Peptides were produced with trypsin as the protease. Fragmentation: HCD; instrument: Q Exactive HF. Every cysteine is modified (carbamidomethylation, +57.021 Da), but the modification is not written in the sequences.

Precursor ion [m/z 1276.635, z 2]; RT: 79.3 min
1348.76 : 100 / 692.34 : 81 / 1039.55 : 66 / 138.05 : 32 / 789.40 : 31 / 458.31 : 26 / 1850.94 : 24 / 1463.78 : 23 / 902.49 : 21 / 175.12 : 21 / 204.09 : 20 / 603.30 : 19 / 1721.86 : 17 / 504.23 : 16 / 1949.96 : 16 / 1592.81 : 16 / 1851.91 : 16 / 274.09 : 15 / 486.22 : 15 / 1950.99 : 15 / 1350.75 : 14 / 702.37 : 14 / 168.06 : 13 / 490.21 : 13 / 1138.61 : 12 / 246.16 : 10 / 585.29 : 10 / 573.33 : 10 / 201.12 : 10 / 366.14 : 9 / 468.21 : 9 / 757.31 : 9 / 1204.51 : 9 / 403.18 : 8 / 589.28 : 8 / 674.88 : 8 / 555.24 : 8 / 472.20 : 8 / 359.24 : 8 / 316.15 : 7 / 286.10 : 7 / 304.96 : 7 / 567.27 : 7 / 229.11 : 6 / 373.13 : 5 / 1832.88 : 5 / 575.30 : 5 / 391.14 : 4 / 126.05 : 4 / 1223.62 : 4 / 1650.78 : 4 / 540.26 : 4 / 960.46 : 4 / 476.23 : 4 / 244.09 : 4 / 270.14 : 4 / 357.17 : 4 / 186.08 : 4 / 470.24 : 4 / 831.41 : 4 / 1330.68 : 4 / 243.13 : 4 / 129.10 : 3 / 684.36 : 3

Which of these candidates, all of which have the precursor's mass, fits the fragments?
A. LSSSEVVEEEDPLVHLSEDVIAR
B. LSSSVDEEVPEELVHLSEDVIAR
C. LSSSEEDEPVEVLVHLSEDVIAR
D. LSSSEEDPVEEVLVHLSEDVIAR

Answer: A
Matched b and y ion counts: 23 for A, 14 for B, 14 for C and 14 for D.

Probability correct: 0.99
Peaks accounted for:
y1 +R	175.12
y2 +A	246.16
y3 +I	359.24
y4 +V	458.31
y5 +D	573.33
y7 +SE	789.40
y8 +L	902.49
y9 +H	1039.55
y10 +V	1138.61
y12 +PL	1348.76
y12^2	674.88
y13 +D	1463.78
y14 +E	1592.81
y15 +E	1721.86
y17 +VE	1949.96
b2 +LS	201.12
b5 +SSE	504.23
b6 +V	603.30
b7 +V	702.37
b8 +E	831.41
b9 +E	960.46
b11 +ED	1204.51
b15	1650.78
b3-H2O	270.14
b4-H2O	357.17
b5-H2O	486.22
b6-H2O	585.29
b7-H2O	684.36
b17-H2O	1832.88
a5	476.23
a6	575.30
internal-EV	229.11
internal-SEV	316.15
internal-SSSE	391.14
internal-SSEV	403.18